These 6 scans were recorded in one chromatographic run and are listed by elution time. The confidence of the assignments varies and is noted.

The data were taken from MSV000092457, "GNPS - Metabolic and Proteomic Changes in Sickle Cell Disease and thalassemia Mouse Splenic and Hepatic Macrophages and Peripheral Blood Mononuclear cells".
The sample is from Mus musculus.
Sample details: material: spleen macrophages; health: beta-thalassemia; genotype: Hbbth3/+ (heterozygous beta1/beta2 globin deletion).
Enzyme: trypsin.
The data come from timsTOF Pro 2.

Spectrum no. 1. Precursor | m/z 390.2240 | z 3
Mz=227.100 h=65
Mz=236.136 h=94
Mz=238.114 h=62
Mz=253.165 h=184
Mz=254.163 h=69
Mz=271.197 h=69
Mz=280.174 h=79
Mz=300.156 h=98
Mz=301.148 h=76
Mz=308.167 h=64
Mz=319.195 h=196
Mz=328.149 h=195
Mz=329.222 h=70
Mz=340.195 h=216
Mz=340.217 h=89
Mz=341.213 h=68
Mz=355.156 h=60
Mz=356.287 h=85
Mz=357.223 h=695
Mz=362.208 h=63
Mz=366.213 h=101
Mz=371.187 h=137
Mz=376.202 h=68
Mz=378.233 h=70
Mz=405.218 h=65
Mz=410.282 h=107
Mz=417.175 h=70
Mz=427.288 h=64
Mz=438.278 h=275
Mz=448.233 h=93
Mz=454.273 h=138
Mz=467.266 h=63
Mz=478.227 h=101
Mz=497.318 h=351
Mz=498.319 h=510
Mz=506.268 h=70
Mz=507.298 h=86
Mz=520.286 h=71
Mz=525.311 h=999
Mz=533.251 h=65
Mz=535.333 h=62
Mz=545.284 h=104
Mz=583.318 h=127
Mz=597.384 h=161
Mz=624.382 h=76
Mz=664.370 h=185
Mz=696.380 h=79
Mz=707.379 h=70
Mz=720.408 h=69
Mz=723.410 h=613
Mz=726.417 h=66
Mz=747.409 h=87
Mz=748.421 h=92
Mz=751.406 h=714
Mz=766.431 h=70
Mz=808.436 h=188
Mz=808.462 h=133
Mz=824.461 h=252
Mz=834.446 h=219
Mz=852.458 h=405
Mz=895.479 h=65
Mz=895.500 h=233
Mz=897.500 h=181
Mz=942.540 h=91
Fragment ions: 319.195 [y3], 448.233 [y4], 545.284 [y5], 624.382 [b6], 300.156 [y6-NH3²⁺], 852.458 [y8-NH3], 438.278 [b4-H2O], 535.333 [b5-H2O], 467.266 [b9-H2O²⁺]
Proposed sequence: VSIRPAPETAK
Chance of being right: 90%
Competing matches: none found
Monoisotopic mass: 1167.6612 Da; From protein: Complement C3 (C3, P01027); Residues: 1365-1375

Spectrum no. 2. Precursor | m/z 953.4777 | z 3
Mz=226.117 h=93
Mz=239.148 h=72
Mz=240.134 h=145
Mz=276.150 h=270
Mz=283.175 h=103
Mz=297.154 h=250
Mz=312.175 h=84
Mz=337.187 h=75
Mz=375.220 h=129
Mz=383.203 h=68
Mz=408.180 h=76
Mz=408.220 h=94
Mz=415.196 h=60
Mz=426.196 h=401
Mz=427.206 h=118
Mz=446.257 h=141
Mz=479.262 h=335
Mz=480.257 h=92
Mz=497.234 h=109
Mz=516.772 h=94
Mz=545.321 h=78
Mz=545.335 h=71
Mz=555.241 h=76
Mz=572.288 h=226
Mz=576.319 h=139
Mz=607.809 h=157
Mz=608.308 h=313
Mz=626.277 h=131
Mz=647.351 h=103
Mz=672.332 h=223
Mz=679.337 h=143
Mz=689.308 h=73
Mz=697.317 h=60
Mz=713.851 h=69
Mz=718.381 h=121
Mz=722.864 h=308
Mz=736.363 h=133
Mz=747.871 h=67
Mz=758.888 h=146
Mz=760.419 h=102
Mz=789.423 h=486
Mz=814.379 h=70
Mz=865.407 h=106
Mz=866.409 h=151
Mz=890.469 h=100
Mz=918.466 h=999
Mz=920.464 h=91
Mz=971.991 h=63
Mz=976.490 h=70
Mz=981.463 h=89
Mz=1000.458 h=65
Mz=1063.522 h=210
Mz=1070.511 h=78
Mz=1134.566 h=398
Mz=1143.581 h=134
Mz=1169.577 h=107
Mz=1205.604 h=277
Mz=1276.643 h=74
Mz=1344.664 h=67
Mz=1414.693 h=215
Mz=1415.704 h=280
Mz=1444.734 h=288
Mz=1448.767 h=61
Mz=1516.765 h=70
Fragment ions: 276.150 [y2], 375.220 [y3], 446.257 [y4], 545.335 [y5], 760.419 [y7], 976.490 [y9], 1063.522 [y10], 1134.566 [y11], 1205.604 [y12], 1276.643 [y13], 1444.734 [y15], 722.864 [y15²⁺], 240.134 [b3], 337.187 [b4], 408.220 [b5], 479.262 [b6], 576.319 [b7], 647.351 [b8], 718.381 [b9], 789.423 [b10], 918.466 [b11], 1143.581 [b13], 1414.693 [b16], 713.851 [y15-H2O²⁺], 814.379 [y17-NH3²⁺], 890.469 [a11], 226.117 [int. PQ], 297.154 [int. PQA], 426.196 [int. AEPQ], 497.234 [int. PQAEA], 1415.704 [b16+i]
Proposed sequence: APAPAAPAAAEPQAEAPAAAASSEQSVAVKE
Chance of being right: 95%
Competing matches: none found
Monoisotopic mass: 2857.4094 Da; From protein: Brain acid soluble protein 1 (Basp1, Q91XV3); Residues: 196-226

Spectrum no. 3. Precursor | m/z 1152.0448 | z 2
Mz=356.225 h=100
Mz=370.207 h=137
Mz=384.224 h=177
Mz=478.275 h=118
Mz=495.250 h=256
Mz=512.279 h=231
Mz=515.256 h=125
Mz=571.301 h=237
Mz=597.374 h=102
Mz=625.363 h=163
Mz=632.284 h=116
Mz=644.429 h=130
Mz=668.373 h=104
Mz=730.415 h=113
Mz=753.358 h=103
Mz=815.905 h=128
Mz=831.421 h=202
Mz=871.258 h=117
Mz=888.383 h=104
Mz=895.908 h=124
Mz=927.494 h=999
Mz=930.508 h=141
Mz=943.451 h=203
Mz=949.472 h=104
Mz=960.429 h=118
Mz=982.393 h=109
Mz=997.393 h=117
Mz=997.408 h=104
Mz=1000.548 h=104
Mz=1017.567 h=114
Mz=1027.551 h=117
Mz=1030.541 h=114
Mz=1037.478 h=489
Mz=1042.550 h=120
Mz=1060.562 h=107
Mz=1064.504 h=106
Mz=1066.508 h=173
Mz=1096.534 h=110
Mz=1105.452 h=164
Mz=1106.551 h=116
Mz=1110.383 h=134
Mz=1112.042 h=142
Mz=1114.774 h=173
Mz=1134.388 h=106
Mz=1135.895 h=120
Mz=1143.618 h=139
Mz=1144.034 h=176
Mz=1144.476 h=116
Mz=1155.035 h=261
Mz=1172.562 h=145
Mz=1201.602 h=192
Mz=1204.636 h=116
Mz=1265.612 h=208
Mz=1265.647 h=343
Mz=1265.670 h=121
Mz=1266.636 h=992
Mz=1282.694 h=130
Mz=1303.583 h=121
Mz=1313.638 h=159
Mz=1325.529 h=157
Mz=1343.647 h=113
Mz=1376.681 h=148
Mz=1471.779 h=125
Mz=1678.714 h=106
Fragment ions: 997.393 [y8], 1678.714 [y14], 960.429 [y16²⁺], 384.224 [b4], 512.279 [b5], 625.363 [b6], 495.250 [b5-NH3], 571.301 [b11-H2O²⁺], 356.225 [a4]
Proposed sequence: LQAAQLPDKGHFGPC[+57.0215]FSC[+57.0215]NR
Chance of being right: 90%
Competing matches: none found
Monoisotopic mass: 2302.0735 Da; From protein: Macrosialin (Cd68, P31996); Residues: 269-288

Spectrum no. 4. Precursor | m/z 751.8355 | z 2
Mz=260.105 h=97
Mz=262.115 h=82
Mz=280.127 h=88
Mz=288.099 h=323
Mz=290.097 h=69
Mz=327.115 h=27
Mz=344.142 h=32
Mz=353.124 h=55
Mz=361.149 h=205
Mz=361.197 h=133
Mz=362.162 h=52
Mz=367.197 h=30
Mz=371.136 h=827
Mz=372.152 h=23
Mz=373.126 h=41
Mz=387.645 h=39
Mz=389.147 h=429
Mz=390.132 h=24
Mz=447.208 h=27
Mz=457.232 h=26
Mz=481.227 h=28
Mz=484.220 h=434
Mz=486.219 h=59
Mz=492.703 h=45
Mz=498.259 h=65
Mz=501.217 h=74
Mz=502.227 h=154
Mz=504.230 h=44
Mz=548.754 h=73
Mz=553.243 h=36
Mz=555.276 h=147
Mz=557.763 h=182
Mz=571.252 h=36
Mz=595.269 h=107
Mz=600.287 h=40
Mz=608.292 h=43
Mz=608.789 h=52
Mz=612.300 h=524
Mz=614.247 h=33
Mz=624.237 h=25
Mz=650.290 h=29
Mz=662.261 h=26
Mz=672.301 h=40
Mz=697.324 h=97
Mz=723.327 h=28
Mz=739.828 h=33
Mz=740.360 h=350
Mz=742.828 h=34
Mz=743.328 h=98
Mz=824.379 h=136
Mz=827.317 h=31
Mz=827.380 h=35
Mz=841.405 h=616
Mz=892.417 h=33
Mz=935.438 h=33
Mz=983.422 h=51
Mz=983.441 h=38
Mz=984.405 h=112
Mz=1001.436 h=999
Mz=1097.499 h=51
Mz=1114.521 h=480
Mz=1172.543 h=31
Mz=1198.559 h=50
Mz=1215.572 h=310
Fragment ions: 502.227 [y4], 841.405 [y7], 662.261 [b5], 1001.436 [b8], 484.220 [y4-H2O], 824.379 [y7-NH3], 571.252 [y9-NH3²⁺], 983.441 [b8-H2O], 984.405 [b8-NH3], 742.828 [precursor-H2O²⁺], 743.328 [precursor-NH3²⁺]
Proposed sequence: QSEWMKNPAWEP
Chance of being right: 60%
Competing matches: anything else - 40%

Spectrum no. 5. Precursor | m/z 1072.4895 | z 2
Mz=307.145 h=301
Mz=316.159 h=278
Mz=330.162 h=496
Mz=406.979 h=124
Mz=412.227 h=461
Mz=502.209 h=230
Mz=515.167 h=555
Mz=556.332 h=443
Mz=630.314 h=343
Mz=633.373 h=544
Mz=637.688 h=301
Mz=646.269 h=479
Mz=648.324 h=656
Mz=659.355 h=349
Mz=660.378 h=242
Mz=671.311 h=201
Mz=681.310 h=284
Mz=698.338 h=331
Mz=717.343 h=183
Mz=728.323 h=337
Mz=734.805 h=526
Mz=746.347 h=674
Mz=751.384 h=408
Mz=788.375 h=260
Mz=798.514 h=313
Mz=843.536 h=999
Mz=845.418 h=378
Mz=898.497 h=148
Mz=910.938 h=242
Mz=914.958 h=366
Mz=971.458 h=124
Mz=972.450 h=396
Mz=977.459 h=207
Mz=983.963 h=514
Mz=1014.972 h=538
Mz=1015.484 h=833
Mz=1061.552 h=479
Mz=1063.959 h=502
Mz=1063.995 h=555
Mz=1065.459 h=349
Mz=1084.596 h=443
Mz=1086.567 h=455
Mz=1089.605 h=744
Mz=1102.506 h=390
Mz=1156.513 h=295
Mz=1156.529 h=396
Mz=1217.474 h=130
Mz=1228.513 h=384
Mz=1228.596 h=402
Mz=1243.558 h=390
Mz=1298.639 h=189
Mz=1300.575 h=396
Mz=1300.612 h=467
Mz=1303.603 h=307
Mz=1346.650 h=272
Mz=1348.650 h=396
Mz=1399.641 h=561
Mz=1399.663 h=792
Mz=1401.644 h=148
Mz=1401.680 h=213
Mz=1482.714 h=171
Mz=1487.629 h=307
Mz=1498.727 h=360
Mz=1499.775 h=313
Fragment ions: 307.145 [y2], 648.324 [y5], 971.458 [y7], 1156.529 [y9], 1243.558 [y10], 1300.575 [y11], 1399.663 [y12], 1498.727 [y13], 1014.972 [y19²⁺], 646.269 [b7], 977.459 [y18-H2O²⁺], 1156.513 [b13-NH3], 1063.995 [precursor-NH3²⁺], 502.209 [int. NINC[+57.0215]]
Proposed sequence: DGSGSIEVVGSGQWHNINC[+57.0215]K
Chance of being right: 90%
Competing matches: none found
Monoisotopic mass: 2142.9753 Da

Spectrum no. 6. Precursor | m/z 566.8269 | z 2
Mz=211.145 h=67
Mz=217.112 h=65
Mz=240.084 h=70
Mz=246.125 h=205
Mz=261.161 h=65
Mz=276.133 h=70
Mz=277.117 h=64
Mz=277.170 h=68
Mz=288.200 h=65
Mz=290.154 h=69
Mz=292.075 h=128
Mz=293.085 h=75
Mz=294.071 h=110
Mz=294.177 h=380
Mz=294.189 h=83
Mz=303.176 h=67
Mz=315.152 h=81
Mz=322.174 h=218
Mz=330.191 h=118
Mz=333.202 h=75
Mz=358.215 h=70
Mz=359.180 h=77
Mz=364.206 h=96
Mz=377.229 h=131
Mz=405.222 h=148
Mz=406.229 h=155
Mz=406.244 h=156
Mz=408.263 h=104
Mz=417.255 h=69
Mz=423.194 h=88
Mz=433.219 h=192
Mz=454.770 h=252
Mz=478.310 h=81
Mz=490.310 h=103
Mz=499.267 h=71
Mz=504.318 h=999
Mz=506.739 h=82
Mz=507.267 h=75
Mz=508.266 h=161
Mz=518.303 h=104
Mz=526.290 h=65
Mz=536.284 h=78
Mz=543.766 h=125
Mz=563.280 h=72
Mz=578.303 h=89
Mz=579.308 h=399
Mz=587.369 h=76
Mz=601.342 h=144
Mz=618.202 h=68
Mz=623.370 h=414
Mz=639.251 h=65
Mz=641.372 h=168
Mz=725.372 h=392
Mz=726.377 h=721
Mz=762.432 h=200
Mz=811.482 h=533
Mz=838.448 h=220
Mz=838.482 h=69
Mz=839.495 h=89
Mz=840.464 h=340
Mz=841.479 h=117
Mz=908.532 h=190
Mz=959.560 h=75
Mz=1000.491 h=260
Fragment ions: 294.177 [y2], 504.318 [y4], 641.372 [y5], 811.482 [y7], 406.244 [y7²⁺], 908.532 [y8], 454.770 [y8²⁺], 322.174 [b3], 405.222 [int. PAVH]
Proposed sequence: [-17.0265]-QLPAVHPLFK
Chance of being right: 99%
Competing matches: none found
Monoisotopic mass: 1131.6441 Da; From protein: Polyunsaturated fatty acid 5-lipoxygenase (Alox5, P48999); Residues: 386-395